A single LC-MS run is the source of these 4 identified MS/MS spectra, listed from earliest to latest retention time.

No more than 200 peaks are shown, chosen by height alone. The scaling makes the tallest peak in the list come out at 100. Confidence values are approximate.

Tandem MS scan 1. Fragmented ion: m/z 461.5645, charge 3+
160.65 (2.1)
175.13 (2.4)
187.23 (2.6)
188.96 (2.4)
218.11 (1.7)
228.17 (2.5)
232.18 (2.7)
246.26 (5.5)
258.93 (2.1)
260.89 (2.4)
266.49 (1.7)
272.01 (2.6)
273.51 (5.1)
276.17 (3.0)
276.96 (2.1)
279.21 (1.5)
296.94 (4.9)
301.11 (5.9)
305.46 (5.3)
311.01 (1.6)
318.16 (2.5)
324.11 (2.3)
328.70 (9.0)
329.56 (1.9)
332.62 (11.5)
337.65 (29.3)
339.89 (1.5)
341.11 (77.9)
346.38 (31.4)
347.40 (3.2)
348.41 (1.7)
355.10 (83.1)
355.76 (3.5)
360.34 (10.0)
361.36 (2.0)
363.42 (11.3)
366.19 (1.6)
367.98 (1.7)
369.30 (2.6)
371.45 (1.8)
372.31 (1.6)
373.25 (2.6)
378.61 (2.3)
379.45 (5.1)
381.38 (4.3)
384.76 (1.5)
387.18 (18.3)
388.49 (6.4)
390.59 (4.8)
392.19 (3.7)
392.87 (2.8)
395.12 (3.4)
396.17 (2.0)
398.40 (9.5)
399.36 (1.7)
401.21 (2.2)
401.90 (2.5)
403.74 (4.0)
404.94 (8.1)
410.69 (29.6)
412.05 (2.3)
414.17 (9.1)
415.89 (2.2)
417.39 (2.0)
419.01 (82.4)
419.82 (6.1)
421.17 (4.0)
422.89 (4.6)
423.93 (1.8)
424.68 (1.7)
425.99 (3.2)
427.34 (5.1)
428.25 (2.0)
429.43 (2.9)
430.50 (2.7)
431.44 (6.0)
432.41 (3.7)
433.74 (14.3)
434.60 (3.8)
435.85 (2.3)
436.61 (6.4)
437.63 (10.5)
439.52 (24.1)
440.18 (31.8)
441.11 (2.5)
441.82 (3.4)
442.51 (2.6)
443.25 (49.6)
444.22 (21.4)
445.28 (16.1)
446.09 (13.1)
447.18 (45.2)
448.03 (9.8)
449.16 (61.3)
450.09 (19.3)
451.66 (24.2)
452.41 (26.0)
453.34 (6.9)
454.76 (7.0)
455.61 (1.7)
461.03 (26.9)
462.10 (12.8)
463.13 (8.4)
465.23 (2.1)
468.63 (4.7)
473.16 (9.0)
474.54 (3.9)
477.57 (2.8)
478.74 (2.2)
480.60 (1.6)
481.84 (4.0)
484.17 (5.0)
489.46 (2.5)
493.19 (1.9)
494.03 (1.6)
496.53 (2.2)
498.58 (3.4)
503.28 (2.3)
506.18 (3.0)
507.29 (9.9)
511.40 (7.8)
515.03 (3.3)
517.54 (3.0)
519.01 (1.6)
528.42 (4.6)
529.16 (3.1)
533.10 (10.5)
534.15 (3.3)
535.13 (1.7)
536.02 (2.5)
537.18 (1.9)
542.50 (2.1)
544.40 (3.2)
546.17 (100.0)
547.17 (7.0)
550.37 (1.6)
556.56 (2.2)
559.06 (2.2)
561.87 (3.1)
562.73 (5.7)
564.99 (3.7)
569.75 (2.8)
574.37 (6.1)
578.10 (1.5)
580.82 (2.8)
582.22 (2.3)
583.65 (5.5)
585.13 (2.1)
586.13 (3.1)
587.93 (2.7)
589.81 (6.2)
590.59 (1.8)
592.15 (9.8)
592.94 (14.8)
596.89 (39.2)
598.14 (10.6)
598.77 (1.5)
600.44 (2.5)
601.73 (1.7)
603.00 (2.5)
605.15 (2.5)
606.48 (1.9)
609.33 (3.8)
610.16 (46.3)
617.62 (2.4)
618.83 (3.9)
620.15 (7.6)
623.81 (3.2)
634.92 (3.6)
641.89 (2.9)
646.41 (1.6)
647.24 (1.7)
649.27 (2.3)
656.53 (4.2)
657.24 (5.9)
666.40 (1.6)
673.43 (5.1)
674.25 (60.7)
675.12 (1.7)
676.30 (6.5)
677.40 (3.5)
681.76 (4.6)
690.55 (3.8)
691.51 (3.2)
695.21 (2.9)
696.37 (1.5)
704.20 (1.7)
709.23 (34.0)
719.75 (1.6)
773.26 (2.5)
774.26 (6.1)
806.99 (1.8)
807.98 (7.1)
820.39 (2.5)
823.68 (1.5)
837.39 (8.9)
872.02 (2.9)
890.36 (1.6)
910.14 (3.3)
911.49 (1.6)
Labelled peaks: 318.16 y3+ | 447.18 y4+ | 546.17 y5+ | 674.25 y6+ | 337.65 y6++ | 387.18 y7++ | 610.16 b5+ | 709.23 b6+ | 355.10 b6++ | 837.39 b7+ | 419.01 b7++ | 533.10 b9++ | 328.70 y6-H2O++ | 592.15 b5-H2O+ | 448.03 y4+ isotope | 547.17 y5+ isotope | 675.12 y6+ isotope
Candidate sequences:
- KM[Oxidation]GYNVQVENGK: 0.99

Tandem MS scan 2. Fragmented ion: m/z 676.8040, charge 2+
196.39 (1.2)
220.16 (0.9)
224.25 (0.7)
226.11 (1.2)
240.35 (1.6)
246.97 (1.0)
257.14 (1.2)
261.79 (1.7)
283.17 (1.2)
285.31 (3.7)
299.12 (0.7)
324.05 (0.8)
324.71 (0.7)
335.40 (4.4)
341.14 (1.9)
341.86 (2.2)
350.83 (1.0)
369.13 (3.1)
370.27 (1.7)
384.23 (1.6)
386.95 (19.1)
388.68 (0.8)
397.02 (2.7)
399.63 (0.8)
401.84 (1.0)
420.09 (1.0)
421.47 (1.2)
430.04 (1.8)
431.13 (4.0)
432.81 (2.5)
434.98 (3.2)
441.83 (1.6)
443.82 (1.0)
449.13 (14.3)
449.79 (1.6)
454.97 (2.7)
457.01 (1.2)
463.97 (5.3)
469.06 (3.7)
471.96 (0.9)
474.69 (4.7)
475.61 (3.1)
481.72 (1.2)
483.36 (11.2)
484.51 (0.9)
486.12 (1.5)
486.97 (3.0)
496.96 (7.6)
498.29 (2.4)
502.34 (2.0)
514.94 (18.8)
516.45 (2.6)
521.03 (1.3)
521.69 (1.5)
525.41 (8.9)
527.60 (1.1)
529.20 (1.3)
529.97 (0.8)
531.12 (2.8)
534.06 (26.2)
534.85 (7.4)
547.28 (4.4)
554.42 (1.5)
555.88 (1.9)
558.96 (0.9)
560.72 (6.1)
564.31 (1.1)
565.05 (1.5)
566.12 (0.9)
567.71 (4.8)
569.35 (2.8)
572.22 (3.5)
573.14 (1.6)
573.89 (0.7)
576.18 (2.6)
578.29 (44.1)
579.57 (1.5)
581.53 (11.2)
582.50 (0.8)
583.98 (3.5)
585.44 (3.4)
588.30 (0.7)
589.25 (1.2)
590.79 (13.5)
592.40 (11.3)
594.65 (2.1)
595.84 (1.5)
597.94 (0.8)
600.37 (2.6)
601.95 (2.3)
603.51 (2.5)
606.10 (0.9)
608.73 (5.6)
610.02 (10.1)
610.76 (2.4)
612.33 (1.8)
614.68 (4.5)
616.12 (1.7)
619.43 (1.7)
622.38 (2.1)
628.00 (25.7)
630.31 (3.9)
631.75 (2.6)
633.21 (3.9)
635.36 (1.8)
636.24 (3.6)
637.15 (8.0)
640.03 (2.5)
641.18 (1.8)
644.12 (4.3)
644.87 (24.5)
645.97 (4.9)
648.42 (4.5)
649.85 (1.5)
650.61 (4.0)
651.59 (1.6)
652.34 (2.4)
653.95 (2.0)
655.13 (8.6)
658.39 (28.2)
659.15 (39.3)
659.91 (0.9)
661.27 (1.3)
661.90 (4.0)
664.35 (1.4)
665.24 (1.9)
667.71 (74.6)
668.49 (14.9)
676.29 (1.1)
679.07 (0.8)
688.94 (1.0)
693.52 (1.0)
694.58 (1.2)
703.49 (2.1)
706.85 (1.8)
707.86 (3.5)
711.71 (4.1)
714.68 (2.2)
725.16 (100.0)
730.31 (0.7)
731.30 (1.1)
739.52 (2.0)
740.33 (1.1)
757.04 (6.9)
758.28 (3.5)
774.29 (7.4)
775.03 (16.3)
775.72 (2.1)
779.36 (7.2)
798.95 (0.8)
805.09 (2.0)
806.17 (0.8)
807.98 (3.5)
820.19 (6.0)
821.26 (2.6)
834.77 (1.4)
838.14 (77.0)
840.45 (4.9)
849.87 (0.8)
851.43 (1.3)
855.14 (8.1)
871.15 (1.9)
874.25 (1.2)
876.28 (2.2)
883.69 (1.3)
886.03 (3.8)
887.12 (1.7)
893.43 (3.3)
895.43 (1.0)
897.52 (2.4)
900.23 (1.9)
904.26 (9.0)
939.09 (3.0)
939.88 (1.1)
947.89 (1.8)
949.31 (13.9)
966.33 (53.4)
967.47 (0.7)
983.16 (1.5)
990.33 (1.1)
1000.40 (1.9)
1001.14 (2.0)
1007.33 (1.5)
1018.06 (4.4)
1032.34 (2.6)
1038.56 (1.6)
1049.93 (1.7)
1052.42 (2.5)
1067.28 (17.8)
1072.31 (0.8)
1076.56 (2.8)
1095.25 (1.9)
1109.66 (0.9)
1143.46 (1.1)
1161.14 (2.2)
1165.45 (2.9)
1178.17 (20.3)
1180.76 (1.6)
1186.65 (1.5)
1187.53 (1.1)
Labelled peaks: 449.13 y3+ | 578.29 y4+ | 725.16 y5+ | 838.14 y6+ | 966.33 y7+ | 1067.28 y8+ | 534.06 y8++ | 590.79 y9++ | 386.95 b4+ | 514.94 b5+ | 628.00 b6+ | 775.03 b7+ | 904.26 b8+ | 1178.17 b10+ | 820.19 y6-H2O+ | 949.31 y7-NH3+ | 369.13 b4-H2O+ | 496.96 b5-H2O+ | 610.02 b6-H2O+ | 667.71 prec-H2O++ | 967.47 y7+ isotope
Candidate sequences:
- GDLTQLM[Oxidation]ENC[Carbamidomethyl]R: 0.99

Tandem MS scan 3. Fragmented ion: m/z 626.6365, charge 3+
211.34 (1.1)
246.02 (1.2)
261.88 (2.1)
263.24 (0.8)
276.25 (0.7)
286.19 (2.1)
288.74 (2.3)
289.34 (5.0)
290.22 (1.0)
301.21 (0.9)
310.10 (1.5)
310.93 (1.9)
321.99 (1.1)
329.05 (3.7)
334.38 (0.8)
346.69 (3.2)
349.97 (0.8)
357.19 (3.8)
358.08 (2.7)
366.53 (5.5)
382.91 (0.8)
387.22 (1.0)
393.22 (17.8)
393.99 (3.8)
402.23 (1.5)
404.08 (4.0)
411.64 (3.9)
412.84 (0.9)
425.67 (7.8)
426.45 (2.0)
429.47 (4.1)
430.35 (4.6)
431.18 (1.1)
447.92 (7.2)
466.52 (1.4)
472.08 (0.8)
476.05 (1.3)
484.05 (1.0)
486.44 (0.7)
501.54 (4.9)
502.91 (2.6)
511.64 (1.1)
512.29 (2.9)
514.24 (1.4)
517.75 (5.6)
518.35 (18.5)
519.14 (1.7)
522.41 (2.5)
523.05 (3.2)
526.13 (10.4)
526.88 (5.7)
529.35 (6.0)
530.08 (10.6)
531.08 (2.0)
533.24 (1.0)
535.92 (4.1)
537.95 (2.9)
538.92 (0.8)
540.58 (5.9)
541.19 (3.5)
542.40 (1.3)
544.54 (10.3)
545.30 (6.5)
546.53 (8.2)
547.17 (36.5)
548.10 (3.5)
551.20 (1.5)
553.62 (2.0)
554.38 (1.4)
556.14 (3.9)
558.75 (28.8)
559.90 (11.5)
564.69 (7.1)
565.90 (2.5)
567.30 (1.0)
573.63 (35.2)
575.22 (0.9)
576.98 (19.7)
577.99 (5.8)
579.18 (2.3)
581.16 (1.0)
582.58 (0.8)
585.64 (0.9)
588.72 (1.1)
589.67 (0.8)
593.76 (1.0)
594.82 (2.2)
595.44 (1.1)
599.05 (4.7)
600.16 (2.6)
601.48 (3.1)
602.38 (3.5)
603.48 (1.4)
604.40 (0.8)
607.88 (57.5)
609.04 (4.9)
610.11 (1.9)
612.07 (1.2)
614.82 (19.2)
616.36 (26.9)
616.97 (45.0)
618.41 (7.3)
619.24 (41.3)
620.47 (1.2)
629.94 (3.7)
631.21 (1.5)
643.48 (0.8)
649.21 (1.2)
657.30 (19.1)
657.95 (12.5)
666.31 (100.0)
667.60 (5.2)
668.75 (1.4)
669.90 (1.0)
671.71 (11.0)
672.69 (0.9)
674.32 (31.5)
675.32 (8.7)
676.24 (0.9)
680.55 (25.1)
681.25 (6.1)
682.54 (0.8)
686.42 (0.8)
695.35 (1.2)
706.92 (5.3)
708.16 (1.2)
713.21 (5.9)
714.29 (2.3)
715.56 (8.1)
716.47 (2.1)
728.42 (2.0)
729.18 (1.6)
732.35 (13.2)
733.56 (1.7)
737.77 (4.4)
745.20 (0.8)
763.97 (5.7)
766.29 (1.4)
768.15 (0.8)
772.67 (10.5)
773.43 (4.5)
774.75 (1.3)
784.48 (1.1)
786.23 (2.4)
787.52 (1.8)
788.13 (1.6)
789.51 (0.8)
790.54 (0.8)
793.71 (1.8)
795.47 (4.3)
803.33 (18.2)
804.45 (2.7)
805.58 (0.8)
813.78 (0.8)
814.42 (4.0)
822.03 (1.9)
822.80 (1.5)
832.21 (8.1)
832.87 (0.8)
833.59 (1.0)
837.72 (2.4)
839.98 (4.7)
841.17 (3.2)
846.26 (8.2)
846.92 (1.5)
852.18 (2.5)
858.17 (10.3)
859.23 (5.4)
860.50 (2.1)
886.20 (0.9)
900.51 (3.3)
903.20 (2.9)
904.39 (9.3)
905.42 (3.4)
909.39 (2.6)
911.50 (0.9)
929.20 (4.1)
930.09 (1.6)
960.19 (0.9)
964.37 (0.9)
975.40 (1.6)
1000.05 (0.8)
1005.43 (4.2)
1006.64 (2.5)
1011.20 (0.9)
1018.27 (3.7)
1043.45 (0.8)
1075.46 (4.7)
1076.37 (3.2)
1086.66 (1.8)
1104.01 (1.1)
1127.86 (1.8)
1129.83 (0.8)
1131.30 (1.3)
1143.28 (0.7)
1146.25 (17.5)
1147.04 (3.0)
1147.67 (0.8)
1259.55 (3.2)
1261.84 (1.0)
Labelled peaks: 404.08 y3+ | 518.35 y4+ | 619.24 y5+ | 732.35 y6+ | 803.33 y7+ | 666.31 y12++ | 772.67 y14++ | 846.26 y15++ | 904.39 y16++ | 547.17 b5+ | 1075.46 b10+ | 573.63 b11++ | 1259.55 b12+ | 737.77 b14++ | 657.30 y12-H2O++ | 671.71 b13-H2O++ | 548.10 b5+ isotope | 804.45 y7+ isotope | 1076.37 b10+ isotope
Candidate sequences:
- ADFNVPMKDGAITNDNR: 0.99

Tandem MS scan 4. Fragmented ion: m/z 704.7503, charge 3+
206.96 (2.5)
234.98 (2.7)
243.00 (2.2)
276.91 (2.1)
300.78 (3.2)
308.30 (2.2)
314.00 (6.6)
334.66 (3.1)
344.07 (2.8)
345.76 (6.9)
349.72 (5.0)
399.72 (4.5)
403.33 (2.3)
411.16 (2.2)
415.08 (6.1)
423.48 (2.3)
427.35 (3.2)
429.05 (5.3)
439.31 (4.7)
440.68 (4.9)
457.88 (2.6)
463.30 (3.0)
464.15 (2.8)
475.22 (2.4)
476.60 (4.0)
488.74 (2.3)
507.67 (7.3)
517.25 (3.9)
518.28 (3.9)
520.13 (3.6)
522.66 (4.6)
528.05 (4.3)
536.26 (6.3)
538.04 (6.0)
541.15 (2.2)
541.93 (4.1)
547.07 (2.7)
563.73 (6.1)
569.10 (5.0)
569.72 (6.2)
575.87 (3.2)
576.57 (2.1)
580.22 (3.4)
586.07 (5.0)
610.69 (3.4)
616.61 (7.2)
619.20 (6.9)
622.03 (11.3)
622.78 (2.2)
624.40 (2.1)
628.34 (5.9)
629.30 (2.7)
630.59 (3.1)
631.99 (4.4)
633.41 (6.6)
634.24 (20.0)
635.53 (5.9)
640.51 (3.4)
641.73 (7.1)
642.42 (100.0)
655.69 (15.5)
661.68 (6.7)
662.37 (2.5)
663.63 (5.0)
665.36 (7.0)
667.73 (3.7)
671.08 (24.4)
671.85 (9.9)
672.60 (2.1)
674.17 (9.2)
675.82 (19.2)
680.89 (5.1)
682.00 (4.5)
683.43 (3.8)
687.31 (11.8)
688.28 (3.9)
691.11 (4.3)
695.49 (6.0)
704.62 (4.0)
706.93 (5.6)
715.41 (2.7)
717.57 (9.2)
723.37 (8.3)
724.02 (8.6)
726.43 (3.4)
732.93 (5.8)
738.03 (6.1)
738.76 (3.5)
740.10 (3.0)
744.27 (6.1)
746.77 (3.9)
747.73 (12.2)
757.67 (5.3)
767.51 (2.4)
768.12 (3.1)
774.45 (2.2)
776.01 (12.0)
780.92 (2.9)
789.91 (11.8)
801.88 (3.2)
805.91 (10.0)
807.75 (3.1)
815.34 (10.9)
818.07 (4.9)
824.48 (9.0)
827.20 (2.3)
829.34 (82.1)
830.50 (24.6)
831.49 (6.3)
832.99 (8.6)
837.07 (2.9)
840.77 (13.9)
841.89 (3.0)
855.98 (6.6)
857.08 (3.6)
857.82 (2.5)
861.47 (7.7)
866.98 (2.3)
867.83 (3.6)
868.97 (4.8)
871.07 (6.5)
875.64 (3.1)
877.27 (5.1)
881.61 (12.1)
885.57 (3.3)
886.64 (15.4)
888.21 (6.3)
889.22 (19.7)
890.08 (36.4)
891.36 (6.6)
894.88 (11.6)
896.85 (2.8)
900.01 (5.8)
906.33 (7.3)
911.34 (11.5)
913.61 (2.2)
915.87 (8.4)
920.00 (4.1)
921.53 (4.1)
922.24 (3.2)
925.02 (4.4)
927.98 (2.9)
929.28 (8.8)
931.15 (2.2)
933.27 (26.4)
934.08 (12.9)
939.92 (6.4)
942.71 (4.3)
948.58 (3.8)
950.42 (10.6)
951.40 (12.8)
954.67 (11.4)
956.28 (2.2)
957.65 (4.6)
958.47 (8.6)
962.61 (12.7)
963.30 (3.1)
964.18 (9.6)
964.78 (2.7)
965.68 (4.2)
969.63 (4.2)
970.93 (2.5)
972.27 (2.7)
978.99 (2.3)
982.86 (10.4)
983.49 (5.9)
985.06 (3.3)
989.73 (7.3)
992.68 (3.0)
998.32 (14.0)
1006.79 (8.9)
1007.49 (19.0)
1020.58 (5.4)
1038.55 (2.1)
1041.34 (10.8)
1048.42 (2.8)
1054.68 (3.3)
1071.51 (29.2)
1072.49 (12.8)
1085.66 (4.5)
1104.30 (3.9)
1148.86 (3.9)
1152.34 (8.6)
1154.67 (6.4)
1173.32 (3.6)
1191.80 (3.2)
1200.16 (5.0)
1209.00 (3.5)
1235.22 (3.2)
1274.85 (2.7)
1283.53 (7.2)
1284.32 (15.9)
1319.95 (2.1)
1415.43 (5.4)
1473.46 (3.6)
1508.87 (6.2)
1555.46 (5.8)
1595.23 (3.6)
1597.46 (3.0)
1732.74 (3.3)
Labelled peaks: 829.34 y7+ | 958.47 y8+ | 1071.51 y9+ | 886.64 y15++ | 950.42 y16++ | 1007.49 y17++ | 1154.67 b10+ | 642.42 b11++ | 747.73 b13++ | 998.32 y17-H2O++ | 830.50 y7+ isotope | 1072.49 y9+ isotope
Candidate sequences:
- VIKTKQPVFLEPLPAFER: 0.99

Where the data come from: Source organism: Trichococcus patagoniensis. Experimental condition: strain: DSM 18806T; material: cells; treatment: growth at 0 °C; extract: French press lysate, in-gel tryptic digest; fraction: gel slice c. Proteolytic enzyme: trypsin. MS2 spectra: CID, acquired on LTQ Orbitrap. Fragments were measured at unit resolution, so match them within 0.5 m/z.